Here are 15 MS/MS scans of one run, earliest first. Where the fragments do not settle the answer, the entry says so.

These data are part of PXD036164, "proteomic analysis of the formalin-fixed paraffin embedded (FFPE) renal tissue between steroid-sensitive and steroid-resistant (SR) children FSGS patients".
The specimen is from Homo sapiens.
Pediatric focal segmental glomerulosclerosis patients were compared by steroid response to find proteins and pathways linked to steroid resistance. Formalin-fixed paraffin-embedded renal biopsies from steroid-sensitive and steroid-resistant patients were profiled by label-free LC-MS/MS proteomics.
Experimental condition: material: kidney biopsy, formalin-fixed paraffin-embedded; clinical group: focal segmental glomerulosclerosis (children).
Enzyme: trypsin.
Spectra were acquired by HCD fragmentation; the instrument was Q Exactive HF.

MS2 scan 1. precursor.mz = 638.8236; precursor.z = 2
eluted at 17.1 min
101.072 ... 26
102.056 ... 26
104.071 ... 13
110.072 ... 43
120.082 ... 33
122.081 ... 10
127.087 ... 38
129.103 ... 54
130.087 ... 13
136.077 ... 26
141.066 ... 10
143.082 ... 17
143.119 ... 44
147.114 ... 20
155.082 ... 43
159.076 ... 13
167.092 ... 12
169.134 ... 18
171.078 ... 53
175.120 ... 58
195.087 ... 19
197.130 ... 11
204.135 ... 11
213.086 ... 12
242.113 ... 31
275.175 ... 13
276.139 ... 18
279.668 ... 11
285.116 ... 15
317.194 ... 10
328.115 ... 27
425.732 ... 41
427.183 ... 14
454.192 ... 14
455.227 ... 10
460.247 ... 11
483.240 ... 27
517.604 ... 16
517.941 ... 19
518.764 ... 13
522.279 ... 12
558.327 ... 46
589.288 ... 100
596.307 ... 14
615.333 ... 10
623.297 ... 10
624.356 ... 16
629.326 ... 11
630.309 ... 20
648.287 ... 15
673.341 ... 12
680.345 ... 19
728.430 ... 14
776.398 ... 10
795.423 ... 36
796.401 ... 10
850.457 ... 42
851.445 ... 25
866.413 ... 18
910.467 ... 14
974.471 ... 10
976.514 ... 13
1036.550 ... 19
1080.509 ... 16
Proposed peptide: VPDDPEH(cam)LAAR
Probability correct: 75%
Interpreted peaks:
* 102.056 = immonium E
* 110.072 = immonium H
* 169.134 = a2
* 175.120 = y1
* 197.130 = b2
* 317.194 = y3
* 328.115 = int. PDD
* 425.732 = y7++
* 427.183 = b4
* 483.240 = y8++
* 589.288 = y10++
* 624.356 = y5
* 630.309 = precursor-NH3++
* 850.457 = y7
* 1080.509 = y9

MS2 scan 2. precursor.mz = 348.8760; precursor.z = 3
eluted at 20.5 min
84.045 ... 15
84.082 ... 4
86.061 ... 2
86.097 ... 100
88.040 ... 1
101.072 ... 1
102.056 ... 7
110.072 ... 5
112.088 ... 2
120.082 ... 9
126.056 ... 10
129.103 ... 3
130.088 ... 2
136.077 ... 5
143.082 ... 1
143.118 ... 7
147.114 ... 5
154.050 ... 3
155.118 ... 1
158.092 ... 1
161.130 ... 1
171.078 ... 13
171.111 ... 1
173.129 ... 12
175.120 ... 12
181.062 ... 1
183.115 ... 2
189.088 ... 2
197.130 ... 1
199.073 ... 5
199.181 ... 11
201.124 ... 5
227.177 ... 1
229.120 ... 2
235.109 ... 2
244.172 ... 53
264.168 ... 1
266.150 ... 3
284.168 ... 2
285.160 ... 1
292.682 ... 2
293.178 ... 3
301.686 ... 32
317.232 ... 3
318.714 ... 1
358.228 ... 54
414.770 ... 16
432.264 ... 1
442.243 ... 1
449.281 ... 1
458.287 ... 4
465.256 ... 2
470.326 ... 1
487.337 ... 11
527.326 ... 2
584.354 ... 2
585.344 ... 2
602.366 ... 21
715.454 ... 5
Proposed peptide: ESLIDGIK(me)R
Probability correct: 80%
Lower-ranked matches: ESILDGLK(me)R (10%)
Mass alone cannot separate the I and L versions.
Interpreted peaks for the leading candidate:
* 84.045 = immonium E-H2O
* 86.097 = immonium L/I
* 88.040 = immonium D
* 102.056 = a1
* 112.088 = immonium R-NH3
* 158.092 = y1-NH3
* 173.129 = int. SL-CO
* 175.120 = y1
* 183.115 = int. SL-H2O
* 189.088 = a2
* 199.073 = b2-H2O
* 199.181 = int. LI-CO
* 201.124 = int. SL
* 227.177 = int. LI
* 229.120 = int. ID
* 244.172 = y4++
* 292.682 = y5-H2O++
* 301.686 = y5++
* 317.232 = y2
* 358.228 = y6++
* 414.770 = y7++
* 449.281 = y8-H2O++
* 458.287 = y8++
* 487.337 = y4
* 584.354 = y5-H2O
* 585.344 = y5-NH3
* 602.366 = y5
* 715.454 = y6

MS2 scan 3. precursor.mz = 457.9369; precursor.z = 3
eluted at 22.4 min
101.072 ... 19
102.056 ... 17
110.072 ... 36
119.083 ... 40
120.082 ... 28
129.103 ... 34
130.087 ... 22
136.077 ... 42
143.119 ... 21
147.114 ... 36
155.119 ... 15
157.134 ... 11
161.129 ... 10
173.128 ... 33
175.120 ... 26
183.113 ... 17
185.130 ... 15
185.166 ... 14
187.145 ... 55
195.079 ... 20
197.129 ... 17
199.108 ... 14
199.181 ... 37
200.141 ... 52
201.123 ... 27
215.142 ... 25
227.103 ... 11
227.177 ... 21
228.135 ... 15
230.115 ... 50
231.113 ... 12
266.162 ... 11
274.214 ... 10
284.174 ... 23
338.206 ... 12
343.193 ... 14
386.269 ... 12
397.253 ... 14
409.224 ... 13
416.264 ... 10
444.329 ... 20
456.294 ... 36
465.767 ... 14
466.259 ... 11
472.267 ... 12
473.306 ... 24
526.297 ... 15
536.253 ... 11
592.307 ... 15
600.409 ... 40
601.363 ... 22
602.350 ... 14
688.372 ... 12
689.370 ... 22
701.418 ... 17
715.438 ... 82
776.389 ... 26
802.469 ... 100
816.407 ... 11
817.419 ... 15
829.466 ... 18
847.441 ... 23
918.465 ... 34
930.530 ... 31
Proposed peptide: NLTLTDLQSPK(me)K
Probability correct: 85%
Taxon: Homo sapiens
Interpreted peaks:
* 101.072 = immonium Q
* 129.103 = y1-H2O
* 130.087 = y1-NH3
* 147.114 = y1
* 185.130 = y3-NH3++
* 200.141 = a2
* 228.135 = b2
* 386.269 = y3
* 465.767 = y8++
* 473.306 = y4
* 526.297 = b5-NH3
* 601.363 = y5
* 829.466 = y7
* 930.530 = y8

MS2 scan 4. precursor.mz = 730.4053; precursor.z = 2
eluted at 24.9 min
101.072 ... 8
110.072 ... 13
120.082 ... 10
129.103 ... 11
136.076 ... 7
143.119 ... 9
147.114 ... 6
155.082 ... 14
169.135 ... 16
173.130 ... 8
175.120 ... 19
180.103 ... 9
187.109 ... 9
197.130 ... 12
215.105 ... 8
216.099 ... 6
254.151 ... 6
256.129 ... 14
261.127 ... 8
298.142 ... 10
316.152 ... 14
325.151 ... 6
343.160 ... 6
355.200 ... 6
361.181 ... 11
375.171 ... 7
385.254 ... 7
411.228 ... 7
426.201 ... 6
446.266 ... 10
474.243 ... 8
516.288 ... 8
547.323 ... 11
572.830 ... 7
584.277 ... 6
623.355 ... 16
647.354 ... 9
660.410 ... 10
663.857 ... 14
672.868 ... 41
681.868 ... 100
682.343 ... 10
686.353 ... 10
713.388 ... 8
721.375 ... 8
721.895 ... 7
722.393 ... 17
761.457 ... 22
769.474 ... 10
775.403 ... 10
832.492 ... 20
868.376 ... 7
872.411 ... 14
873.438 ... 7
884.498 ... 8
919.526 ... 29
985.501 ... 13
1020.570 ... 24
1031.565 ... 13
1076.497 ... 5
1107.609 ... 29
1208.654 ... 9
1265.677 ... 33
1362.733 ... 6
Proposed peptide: DVTIFDK(me)QVQPR
Probability correct: 80%
Interpreted peaks:
* 101.072 = immonium Q
* 120.082 = immonium F
* 175.120 = y1
* 187.109 = a2
* 215.105 = b2
* 298.142 = b3-H2O
* 316.152 = b3
* 411.228 = b4-H2O
* 516.288 = y8++
* 572.830 = y9++
* 623.355 = y10++
* 721.895 = precursor-NH3++
* 769.474 = y6
* 884.498 = y7
* 1031.565 = y8

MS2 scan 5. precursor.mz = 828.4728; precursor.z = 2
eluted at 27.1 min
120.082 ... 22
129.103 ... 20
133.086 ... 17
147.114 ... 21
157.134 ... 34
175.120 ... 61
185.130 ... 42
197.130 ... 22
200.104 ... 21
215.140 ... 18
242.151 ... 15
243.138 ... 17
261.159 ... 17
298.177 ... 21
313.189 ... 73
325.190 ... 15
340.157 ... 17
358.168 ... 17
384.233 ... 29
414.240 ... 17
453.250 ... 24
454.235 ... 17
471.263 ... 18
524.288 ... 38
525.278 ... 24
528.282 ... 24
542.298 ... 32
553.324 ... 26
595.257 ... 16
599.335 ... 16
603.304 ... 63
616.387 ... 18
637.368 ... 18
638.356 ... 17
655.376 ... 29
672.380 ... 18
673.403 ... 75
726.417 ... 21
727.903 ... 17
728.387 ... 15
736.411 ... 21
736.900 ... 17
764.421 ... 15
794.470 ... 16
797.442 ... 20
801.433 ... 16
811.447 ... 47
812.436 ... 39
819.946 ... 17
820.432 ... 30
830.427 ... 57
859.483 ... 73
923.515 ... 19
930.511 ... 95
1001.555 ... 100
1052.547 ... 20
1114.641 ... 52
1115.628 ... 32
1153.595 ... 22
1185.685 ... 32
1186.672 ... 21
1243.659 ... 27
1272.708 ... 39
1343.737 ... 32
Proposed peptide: ALQASALAAWGGK(me2)AANK
Probability correct: 85%
Taxon: Homo sapiens
Interpreted peaks:
* 129.103 = y1-H2O
* 147.114 = y1
* 157.134 = a2
* 185.130 = b2
* 200.104 = int. QA
* 242.151 = int. LQ
* 261.159 = y2
* 313.189 = b3
* 384.233 = b4
* 453.250 = b5-H2O
* 454.235 = b5-NH3
* 471.263 = b5
* 524.288 = b6-H2O
* 525.278 = b6-NH3
* 542.298 = b6
* 616.387 = y6
* 637.368 = b7-H2O
* 638.356 = b7-NH3
* 655.376 = b7
* 672.380 = y14++
* 673.403 = y7
* 726.417 = b8
* 727.903 = y15-NH3++
* 736.411 = y15++
* 797.442 = b9
* 819.946 = precursor-NH3++
* 859.483 = y8
* 930.511 = y9
* 1001.555 = y10
* 1114.641 = y11
* 1185.685 = y12
* 1272.708 = y13
* 1343.737 = y14

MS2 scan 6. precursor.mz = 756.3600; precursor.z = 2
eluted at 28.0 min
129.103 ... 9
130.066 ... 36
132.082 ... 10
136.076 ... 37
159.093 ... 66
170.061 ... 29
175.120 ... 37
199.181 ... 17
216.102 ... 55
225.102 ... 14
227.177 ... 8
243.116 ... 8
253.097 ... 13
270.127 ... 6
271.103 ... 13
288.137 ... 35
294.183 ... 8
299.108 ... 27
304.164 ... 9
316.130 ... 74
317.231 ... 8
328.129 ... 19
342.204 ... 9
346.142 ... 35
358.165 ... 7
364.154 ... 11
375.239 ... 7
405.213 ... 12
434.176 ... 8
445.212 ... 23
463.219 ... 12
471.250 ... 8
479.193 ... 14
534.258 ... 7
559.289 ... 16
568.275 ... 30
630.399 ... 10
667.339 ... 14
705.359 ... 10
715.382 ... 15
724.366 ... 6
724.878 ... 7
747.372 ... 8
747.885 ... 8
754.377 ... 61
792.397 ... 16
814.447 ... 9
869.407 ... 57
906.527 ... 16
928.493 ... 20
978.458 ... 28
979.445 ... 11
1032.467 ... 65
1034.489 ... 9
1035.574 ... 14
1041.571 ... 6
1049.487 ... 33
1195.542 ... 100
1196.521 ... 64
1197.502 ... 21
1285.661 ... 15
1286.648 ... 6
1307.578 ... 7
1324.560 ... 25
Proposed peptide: (fo)-FSTVAGESGSADTVR
Probability correct: 85%
Interpreted peaks:
* 175.120 = y1
* 346.142 = b3-H2O
* 364.154 = b3
* 375.239 = y3
* 445.212 = b4-H2O
* 463.219 = b4
* 534.258 = b5
* 705.359 = y7
* 792.397 = y8
* 978.458 = y10
* 1032.467 = y11-NH3
* 1049.487 = y11

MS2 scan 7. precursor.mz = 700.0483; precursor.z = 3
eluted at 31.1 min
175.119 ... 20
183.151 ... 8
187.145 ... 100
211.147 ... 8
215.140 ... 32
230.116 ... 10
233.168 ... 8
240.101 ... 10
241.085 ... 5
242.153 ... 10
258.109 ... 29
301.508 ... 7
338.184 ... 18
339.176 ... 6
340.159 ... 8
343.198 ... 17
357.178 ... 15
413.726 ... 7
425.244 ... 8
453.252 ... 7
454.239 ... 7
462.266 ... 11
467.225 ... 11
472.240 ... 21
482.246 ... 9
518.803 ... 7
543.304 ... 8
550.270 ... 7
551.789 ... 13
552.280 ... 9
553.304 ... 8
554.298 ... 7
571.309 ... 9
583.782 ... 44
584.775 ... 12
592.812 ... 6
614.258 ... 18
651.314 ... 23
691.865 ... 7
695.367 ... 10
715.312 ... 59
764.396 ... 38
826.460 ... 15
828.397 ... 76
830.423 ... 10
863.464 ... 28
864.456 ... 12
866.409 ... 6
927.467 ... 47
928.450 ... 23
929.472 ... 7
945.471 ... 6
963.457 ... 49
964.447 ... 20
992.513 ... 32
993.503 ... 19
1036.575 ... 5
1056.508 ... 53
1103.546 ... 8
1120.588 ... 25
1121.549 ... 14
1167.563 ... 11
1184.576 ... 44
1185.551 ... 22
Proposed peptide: FGK(me2)HGGTIPIVPTAEFQDR
Probability correct: 35%
Interpreted peaks:
* 175.119 = y1
* 413.726 = b8++
* 453.252 = b9-H2O++
* 462.266 = b9++
* 518.803 = b10++
* 695.367 = b7-H2O
* 826.460 = b8
* 866.409 = y7
* 963.457 = y8
* 1036.575 = b10

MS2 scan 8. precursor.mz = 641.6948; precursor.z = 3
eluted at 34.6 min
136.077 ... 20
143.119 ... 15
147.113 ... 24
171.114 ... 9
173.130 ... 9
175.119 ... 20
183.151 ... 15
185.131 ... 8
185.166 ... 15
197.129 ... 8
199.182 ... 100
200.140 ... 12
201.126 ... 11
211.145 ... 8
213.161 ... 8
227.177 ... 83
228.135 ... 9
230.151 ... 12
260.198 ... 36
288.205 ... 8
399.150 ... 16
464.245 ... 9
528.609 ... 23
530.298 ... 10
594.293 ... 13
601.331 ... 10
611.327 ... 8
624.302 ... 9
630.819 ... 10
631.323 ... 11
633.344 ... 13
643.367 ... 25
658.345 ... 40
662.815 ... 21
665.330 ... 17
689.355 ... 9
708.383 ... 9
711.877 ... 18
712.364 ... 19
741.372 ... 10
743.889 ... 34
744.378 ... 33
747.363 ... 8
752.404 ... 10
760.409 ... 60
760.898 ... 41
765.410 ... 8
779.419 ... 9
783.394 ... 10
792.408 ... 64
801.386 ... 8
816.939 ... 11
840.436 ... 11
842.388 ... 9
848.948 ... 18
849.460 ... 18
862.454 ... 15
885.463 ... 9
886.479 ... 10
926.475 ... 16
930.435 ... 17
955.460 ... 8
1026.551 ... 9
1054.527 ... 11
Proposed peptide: IILPPEK(me)ELAM(ox)PGEDLK
Probability correct: 20%
Lower-ranked matches: IILPPE(me)KELAM(ox)PGEDLK (5%); IILPPEKE(me)LAM(ox)PGEDLK (5%)
These differ only in where the modification sits.
Interpreted peaks for the leading candidate:
* 147.113 = y1
* 199.182 = a2
* 227.177 = b2
* 260.198 = y2
* 399.150 = int. PGED
* 528.609 = y14+++
* 658.345 = y6
* 711.877 = y13-CH4SO++
* 743.889 = y13++
* 760.409 = y14-CH4SO++
* 783.394 = y14-H2O++
* 792.408 = y14++
* 840.436 = y15-NH3++
* 848.948 = y15++

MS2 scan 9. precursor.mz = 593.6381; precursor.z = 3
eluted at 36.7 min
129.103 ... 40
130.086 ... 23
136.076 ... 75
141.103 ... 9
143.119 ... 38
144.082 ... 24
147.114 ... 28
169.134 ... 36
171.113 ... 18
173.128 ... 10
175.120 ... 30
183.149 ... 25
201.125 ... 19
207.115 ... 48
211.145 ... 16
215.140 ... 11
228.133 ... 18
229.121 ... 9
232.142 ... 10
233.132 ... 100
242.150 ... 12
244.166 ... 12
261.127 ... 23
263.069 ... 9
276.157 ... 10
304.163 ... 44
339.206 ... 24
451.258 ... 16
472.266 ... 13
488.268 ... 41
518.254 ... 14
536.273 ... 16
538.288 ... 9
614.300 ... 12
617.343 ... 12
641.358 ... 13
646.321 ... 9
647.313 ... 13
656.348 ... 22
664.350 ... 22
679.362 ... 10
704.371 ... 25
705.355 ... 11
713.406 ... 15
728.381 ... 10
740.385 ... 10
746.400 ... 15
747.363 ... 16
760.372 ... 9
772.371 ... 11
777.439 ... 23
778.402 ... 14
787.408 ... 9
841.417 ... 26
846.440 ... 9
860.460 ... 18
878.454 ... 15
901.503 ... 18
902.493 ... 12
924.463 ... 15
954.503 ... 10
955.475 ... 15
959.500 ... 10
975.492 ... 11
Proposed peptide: MLPLQGAQM(diox)LQM(ox)LEK
Probability correct: 15%
Lower-ranked matches: M(ox)LPLQGAQMLQM(diox)LEK (10%); M(ox)LPLQGAQM(diox)LQMLEK (10%)
These differ only in where the modification sits.
Interpreted peaks for the leading candidate:
* 129.103 = y1-H2O
* 130.086 = y1-NH3
* 147.114 = y1
* 276.157 = y2
* 536.273 = y4
* 646.321 = y5-H2O
* 647.313 = y5-NH3

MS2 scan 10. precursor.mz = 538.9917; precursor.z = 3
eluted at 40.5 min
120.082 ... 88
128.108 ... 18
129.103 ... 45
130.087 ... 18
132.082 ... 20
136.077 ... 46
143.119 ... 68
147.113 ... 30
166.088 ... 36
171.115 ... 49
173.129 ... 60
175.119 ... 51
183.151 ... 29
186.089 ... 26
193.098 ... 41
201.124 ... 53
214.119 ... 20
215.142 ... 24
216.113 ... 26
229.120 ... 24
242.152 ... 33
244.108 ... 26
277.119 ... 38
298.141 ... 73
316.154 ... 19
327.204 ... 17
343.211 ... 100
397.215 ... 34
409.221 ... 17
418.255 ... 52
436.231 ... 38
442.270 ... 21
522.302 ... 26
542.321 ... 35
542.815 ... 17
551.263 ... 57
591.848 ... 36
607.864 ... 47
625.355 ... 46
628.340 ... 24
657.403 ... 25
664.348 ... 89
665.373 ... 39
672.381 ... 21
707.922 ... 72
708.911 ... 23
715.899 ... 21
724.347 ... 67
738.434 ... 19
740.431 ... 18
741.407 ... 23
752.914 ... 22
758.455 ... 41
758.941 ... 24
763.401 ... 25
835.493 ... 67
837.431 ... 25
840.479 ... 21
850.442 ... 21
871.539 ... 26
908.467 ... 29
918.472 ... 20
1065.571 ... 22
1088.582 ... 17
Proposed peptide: VTTVTEIGK(me)DVIGLR
Probability correct: 30%
Lower-ranked matches: VTTVTEIGKD(me)VIGLR (10%)
These differ only in where the modification sits.
Interpreted peaks for the leading candidate:
* 173.129 = a2
* 175.119 = y1
* 201.124 = b2
* 607.864 = y11++
* 657.403 = y12++
* 707.922 = y13++
* 758.455 = y14++
* 871.539 = y8

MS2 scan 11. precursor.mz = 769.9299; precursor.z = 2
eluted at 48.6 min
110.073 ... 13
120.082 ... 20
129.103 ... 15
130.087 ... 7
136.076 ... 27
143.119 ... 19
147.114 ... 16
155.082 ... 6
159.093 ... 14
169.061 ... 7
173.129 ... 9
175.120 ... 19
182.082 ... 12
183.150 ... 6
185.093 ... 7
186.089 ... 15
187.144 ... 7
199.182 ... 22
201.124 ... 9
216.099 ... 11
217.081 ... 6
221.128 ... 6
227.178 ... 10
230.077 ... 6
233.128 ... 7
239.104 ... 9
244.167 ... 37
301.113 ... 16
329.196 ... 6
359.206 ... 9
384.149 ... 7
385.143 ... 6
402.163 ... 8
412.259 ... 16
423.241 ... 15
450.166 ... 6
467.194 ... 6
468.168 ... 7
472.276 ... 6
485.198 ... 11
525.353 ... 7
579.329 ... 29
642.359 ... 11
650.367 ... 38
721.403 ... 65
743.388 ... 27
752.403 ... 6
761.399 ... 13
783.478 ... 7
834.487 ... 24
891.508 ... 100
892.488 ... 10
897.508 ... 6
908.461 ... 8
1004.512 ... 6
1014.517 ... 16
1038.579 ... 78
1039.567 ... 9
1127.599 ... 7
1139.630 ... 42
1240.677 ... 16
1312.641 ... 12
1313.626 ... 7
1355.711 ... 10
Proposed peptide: EAWK(me)IWADIPAPK
Probability correct: 25%
Lower-ranked matches: E(me)AWKIWADIPAPK (10%)
These differ only in where the modification sits.
Interpreted peaks for the leading candidate:
* 129.103 = y1-H2O
* 130.087 = y1-NH3
* 147.114 = y1
* 159.093 = immonium W
* 244.167 = y2
* 412.259 = y4
* 642.359 = b5
* 1014.517 = b8
* 1127.599 = b9

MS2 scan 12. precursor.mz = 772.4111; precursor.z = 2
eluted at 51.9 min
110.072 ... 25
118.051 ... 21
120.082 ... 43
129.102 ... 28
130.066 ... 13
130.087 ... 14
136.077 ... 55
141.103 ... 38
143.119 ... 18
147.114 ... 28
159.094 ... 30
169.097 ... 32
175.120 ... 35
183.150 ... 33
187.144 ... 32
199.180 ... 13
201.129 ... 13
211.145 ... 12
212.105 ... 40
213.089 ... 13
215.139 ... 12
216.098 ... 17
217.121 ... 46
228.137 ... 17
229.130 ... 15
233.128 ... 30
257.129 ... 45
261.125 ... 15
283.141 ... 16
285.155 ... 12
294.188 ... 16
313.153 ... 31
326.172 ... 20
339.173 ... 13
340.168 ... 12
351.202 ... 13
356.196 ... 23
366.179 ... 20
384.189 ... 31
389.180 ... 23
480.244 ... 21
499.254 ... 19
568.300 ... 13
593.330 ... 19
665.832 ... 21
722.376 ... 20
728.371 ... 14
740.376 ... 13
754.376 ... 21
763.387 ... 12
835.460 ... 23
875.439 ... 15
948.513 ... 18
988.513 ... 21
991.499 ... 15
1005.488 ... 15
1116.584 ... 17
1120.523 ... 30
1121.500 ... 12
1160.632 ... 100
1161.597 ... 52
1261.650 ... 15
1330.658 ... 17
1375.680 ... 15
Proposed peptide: APNTPDILEIE(cam)FK
Probability correct: 70%
Interpreted peaks:
* 120.082 = immonium F
* 129.102 = y1-H2O
* 130.087 = y1-NH3
* 141.103 = a2
* 147.114 = y1
* 169.097 = b2
* 283.141 = b3
* 313.153 = int. PNT
* 326.172 = int. PDI
* 356.196 = a4
* 366.179 = b4-H2O
* 384.189 = b4
* 480.244 = y3
* 568.300 = int. PDILE
* 593.330 = y4
* 722.376 = y5
* 728.371 = y12-NH3++
* 835.460 = y6
* 1160.632 = y9

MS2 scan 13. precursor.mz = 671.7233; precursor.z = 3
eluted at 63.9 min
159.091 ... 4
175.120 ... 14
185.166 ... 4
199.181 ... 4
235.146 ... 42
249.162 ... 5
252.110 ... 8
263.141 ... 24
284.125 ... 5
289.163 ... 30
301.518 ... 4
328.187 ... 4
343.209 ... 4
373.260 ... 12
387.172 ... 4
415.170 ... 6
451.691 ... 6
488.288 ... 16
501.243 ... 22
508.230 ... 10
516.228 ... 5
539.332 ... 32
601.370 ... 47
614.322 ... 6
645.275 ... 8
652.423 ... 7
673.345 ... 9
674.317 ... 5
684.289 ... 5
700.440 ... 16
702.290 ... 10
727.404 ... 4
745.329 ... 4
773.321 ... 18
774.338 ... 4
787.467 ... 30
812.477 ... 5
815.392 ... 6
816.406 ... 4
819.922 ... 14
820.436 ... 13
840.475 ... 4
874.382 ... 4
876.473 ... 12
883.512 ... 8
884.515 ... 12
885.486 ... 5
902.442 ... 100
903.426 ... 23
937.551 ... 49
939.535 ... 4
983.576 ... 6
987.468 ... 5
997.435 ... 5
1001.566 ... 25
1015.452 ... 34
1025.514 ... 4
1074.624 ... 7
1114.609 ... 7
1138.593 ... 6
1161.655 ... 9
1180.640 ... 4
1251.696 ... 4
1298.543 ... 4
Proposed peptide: SVQK(me2)LLDAVDTYIPVPAR
Probability correct: 30%
Interpreted peaks:
* 175.120 = y1
* 343.209 = y3
* 539.332 = y5
* 652.423 = y6
* 812.477 = b7
* 883.512 = b8
* 884.515 = b16++
* 1180.640 = b11-H2O

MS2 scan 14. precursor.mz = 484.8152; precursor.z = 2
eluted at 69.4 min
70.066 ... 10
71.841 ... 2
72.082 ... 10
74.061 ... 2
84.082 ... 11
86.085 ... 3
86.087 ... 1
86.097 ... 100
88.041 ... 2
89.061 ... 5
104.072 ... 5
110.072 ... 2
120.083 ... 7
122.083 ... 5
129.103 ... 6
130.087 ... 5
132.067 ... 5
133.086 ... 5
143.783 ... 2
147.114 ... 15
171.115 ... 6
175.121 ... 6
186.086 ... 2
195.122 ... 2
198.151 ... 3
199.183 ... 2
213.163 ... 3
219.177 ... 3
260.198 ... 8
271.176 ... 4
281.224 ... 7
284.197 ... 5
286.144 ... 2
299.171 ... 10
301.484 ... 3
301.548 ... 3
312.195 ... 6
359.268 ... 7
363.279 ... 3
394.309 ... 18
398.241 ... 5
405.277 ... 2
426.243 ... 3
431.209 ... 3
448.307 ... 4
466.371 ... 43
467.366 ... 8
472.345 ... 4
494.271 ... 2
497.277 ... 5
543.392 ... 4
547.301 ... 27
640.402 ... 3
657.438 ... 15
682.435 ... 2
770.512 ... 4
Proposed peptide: (fo)-GLLNAIVIK
Probability correct: 85%
Taxon: Homo sapiens
Interpreted peaks:
* 72.082 = immonium V
* 84.082 = immonium K-NH3
* 86.097 = immonium L/I
* 129.103 = y1-H2O
* 130.087 = y1-NH3
* 147.114 = y1
* 171.115 = a2
* 213.163 = int. IV
* 260.198 = y2
* 284.197 = a3
* 312.195 = b3
* 359.268 = y3
* 398.241 = a4
* 426.243 = b4
* 472.345 = y4
* 497.277 = b5
* 543.392 = y5
* 640.402 = y6-NH3
* 657.438 = y6
* 770.512 = y7

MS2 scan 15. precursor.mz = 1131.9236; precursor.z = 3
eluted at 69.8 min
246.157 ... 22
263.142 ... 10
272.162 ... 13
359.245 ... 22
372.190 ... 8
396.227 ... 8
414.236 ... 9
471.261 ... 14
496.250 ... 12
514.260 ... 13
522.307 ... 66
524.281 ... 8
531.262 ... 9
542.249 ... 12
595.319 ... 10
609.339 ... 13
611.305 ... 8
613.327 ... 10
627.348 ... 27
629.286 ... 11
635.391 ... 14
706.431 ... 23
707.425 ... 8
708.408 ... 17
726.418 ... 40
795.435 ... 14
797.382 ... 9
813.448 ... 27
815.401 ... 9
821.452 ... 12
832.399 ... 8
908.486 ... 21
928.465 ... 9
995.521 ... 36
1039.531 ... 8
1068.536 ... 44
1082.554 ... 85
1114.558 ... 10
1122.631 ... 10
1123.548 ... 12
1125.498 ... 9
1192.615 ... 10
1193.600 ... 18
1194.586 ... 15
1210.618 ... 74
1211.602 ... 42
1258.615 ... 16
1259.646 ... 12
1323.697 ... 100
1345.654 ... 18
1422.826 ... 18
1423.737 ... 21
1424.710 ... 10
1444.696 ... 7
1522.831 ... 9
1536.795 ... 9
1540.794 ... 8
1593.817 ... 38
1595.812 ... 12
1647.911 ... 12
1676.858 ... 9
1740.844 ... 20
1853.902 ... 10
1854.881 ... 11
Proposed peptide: AALSAGK(fo)VSPETVDSVIM(ox)GNVLQSSSDAIYLAR
Probability correct: 90%
Taxon: Homo sapiens
Interpreted peaks:
* 246.157 = y2
* 272.162 = int. ALS
* 359.245 = y3
* 372.190 = int. SAGK(fo)
* 396.227 = b5-H2O
* 414.236 = b5
* 471.261 = b6
* 522.307 = y4
* 542.249 = int. PETVD
* 609.339 = b7-H2O
* 627.348 = b7
* 635.391 = y5
* 706.431 = y6
* 708.408 = b8-H2O
* 726.418 = b8
* 795.435 = b9-H2O
* 813.448 = b9
* 821.452 = y7
* 908.486 = y8
* 995.521 = y9
* 1039.531 = b11
* 1082.554 = y10
* 1192.615 = y11-H2O
* 1193.600 = y11-NH3
* 1210.618 = y11
* 1323.697 = y12
* 1424.710 = b15-NH3
* 1536.795 = y14
* 1540.794 = b16
* 1593.817 = y15
* 1676.858 = y16-CH4SO
* 1740.844 = y16